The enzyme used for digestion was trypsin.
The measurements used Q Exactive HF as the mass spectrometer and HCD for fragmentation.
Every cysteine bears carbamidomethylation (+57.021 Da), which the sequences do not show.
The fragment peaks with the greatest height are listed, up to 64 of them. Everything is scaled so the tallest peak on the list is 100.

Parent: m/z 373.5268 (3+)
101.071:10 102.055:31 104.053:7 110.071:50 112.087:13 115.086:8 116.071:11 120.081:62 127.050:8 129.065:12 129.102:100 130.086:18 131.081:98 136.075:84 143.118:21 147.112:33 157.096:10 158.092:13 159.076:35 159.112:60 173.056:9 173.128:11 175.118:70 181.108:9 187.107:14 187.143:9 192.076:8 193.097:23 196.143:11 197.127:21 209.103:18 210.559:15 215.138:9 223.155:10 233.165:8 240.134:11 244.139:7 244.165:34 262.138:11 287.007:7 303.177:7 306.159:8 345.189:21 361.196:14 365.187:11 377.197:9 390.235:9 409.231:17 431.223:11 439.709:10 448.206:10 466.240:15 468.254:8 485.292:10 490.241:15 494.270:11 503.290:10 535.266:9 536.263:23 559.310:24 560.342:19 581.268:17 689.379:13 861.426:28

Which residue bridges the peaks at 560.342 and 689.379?
The spacing of 129.037 matches glutamate (E), whose residue mass is 129.043.

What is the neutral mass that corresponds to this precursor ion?
From (m/z − 1.00728) × 3 we get 1117.559 Da.

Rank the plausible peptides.
SAVGDEGLKDK
ID confidence: secure

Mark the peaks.
102.055: immonium E
129.102: y1-H2O
130.086: y1-NH3
131.081: a2
147.112: y1
159.076: b2
187.107: y3-NH3++
240.134: b3-H2O
262.138: y2
345.189: y6++
390.235: y3
431.223: y8++
560.342: y5
689.379: y6
861.426: y8

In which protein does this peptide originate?
Heat shock 70 kDa protein 1-like (Hspa1l, P16627), residues 553 to 563 (other genes whose proteins hold it: 3).